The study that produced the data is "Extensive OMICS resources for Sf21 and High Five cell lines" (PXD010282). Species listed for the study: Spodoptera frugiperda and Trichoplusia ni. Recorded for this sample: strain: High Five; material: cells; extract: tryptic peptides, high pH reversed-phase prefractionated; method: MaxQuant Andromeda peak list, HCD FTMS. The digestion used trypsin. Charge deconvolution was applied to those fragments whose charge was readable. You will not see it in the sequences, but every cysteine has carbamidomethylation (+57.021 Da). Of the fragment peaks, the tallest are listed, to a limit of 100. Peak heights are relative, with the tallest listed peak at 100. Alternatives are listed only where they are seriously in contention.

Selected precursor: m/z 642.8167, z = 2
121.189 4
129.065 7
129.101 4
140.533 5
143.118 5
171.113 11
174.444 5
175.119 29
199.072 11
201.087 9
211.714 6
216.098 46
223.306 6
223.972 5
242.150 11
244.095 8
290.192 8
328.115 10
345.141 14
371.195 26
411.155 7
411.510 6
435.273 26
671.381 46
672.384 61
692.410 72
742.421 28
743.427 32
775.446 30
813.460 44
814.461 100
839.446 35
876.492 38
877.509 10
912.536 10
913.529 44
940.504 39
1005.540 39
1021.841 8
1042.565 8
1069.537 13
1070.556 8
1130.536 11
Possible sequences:
1. TNETM[Oxidation]GTVFIR [0.99]
Precursor mass error: +0.7 ppm
Intensity explained: 43%
Order not fixed by the main ion series: T1-N2, G6-V8, F9-I10
Annotation: {"y1+": 175.119, "y3+": 435.273, "y6+": 692.410, "y7+": 839.446, "y8+": 940.504, "y9+": 1069.537, "b2+": 216.098, "b3+": 345.141, "y7-CH4SO+": 775.446, "y8-CH4SO+": 876.492, "y9-CH4SO+": 1005.540, "b2-NH3+": 199.072, "b3-NH3+": 328.115}